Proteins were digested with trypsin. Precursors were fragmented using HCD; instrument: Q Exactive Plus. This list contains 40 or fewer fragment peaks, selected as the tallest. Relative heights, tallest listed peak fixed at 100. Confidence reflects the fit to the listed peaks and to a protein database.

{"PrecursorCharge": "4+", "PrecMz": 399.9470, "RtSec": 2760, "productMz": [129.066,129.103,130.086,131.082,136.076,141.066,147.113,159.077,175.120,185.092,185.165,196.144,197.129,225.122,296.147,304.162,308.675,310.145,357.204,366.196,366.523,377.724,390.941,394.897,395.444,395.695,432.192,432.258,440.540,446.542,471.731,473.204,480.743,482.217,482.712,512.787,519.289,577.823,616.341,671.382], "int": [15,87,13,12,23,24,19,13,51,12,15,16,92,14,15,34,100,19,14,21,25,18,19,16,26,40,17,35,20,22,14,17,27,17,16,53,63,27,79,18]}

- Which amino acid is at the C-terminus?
  The residue is arginine (R).

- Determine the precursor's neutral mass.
  The expression (m/z − 1.00728) × 4 evaluates to 1595.759 Da.

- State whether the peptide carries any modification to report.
  No modifications to list.

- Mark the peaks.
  [(131.082, "int(GT-CO)"), (141.066, "int(GT-H2O)"), (159.077, "int(GT)"), (175.120, "y1"), (185.092, "int(PS)"), (225.122, "b2-NH3"), (304.162, "y2"), (308.675, "y5 2+"), (310.145, "b5-H2O 2+"), (395.444, "precursor-H2O 4+"), (395.695, "precursor-NH3 4+"), (432.258, "y3"), (471.731, "y9-H2O 2+"), (480.743, "y9 2+"), (519.289, "y4"), (616.341, "y5")]

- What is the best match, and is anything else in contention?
  QLEEHGEGTPSKER - 99%